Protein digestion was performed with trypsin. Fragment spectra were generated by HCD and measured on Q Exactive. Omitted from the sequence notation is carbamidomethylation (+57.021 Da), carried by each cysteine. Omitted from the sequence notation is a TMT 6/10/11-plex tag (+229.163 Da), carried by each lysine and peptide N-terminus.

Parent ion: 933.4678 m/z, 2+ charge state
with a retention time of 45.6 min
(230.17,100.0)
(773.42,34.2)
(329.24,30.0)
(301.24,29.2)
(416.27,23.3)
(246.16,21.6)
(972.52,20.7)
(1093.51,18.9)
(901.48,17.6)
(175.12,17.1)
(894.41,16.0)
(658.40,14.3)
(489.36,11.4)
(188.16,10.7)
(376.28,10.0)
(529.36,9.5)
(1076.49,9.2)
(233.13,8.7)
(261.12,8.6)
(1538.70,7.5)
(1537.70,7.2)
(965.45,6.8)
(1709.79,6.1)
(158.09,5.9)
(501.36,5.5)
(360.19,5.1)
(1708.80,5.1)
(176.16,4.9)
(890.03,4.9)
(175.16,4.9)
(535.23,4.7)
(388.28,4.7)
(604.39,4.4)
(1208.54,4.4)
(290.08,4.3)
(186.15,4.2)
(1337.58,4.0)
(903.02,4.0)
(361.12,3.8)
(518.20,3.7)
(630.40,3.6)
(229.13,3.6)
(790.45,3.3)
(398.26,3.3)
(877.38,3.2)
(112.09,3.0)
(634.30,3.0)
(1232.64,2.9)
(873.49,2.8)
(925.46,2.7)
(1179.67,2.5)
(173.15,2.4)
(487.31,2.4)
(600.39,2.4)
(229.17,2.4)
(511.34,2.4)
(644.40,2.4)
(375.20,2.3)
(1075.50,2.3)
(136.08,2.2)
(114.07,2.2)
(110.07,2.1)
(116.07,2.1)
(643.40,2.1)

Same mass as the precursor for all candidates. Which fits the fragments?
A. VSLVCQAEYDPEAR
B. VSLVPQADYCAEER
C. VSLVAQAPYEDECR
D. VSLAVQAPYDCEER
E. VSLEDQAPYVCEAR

Candidate E: VSLEDQAPYVCEAR. Matched fragment ions of the b and y series: 8 for A, 6 for B, 6 for C, 7 for D and 19 for E.

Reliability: 0.99
Identified fragments: 112.09 -> imm. R-NH3, 136.08 -> imm. Y, 158.09 -> y1-NH3, 175.12 -> y1, 229.13 -> y2-NH3, 230.17 -> whole tag, 233.13 -> int. PY-CO, 246.16 -> y2, 261.12 -> int. PY, 290.08 -> int. CE, 301.24 -> a1, 329.24 -> b1, 360.19 -> int. PYV, 361.12 -> int. CEA, 375.20 -> y3, 388.28 -> a2, 398.26 -> b2-H2O, 416.27 -> b2, 501.36 -> a3, 511.34 -> b3-H2O, 518.20 -> y4-NH3, 529.36 -> b3, 535.23 -> y4, 630.40 -> a4, 634.30 -> y5, 658.40 -> b4, 773.42 -> b5, 873.49 -> a6, 877.38 -> y7-NH3, 894.41 -> y7, 901.48 -> b6, 965.45 -> y8, 972.52 -> b7, 1075.50 -> y9-H2O, 1076.49 -> y9-NH3, 1093.51 -> y9, 1208.54 -> y10, 1232.64 -> b9, 1337.58 -> y11, 1537.70 -> y13, 1538.70 -> y13 isotope